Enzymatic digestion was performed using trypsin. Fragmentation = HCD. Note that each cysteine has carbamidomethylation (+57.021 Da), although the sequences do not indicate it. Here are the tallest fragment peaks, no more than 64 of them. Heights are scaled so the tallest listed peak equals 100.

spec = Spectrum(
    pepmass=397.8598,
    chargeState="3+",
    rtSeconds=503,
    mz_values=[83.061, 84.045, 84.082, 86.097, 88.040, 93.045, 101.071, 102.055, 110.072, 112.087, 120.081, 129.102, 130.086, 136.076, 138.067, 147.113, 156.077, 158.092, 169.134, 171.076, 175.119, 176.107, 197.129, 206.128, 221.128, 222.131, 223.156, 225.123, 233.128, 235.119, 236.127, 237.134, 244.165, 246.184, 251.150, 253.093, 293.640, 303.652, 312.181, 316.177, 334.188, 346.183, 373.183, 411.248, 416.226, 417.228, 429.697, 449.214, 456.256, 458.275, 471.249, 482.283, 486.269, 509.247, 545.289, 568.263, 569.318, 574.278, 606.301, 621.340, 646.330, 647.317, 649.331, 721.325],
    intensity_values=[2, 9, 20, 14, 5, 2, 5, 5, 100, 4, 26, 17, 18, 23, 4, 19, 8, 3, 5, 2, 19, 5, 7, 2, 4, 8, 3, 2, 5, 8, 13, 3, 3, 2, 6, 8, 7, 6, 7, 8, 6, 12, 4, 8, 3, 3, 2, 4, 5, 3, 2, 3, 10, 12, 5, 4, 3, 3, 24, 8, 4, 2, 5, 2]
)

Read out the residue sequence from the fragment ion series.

The neutral mass calculated from the precursor m/z 397.8598 and charge 3+ is 1190.558 Da.

y ladder from the C-terminus, baseline water + proton = 19.018:
y1 175.119: +156.101 = R
y3 346.183: +171.064 = perhaps G + N (order unknown)
y4 509.247: +163.064 = Y
y5 606.301: +97.054 = P
y6 721.325: +115.024 = D
Delta mass, final y ion to intact peptide (MH+): 470.24 = an unread stretch

Reading the b ions from the N-terminus, with a proton (1.007) as the start:
b2 235.119: +234.112 = perhaps A + Y, or F + S, or H + P (order unknown)
b3 334.188: +99.069 = V
b4 471.249: +137.061 = H

These steps get as far as {234.112}VHDPY{171.064}R, leaving the gaps open.

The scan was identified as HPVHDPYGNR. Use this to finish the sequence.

HP weighs 234.112, for the gap of 234.112.
GN weighs 171.064, for the gap of 171.064.
The whole peptide comes to 1190.558 Da, against 1190.558 measured.

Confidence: 99%
Fragment assignments: 175.119 is y1, 346.183 is y3, 509.247 is y4, 606.301 is y5, 303.652 is y5++, 721.325 is y6, 429.697 is y7++, 235.119 is b2, 334.188 is b3, 471.249 is b4, 236.127 is b4++, 293.640 is b5++, 158.092 is y1-NH3, 316.177 is b3-H2O, 568.263 is b5-H2O, 169.134 is int(PV-CO), 197.129 is int(PV), 237.134 is int(VH), 253.093 is int(HD), 449.214 is int(PVHD), 88.040 is immonium D, 110.072 is immonium H, 112.087 is immonium R-NH3, 136.076 is immonium Y